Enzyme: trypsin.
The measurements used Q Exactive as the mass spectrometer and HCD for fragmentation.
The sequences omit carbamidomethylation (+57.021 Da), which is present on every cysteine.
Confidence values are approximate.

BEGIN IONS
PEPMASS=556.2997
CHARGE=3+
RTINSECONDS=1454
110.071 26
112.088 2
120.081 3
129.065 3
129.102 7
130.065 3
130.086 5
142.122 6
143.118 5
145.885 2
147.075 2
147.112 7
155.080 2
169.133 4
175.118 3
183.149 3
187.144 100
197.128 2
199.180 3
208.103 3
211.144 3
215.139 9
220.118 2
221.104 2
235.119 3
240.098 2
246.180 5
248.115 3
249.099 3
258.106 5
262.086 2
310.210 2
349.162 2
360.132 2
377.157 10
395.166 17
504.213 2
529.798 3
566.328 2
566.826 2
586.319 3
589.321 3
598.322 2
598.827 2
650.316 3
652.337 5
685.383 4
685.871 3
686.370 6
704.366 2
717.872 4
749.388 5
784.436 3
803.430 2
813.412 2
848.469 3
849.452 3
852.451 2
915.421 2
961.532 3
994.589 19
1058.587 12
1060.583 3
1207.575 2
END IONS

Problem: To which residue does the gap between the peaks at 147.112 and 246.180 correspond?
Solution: It works out to 99.068, which fits valine (V) (residue mass 99.068).

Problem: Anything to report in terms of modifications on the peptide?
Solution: Yes, the peptide has oxidation on M10.

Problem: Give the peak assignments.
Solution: 110.071: imm. H, 129.102: y1-H2O, 130.086: y1-NH3, 147.112: y1, 183.149: internal PL-CO, 187.144: a2, 197.128: b2-H2O, 211.144: internal PL, 215.139: b2, 235.119: internal HP, 240.098: internal EQ-H2O, 246.180: y2, 258.106: internal EQ, 310.210: internal PLV, 377.157: internal EQH-H2O, 395.166: internal EQH, 504.213: internal VM[Oxidation]QE, 529.798: y9(2+), 566.328: y10-CH4SO(2+), 566.826: y10-CH4SO(2+) M+1, 586.319: y5-CH4SO, 589.321: y10-H2O(2+), 598.322: y10(2+), 598.827: y10(2+) M+1, 650.316: y5, 685.383: y6-CH4SO, 717.872: y12-H2O(2+), 749.388: y6, 961.532: y8, 994.589: y9-CH4SO, 1058.587: y9

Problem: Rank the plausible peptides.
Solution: TIEQHPLVVM[Oxidation]QEVK
Confidence: firm

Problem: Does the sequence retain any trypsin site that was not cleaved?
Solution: No site was missed.

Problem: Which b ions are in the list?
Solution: b2.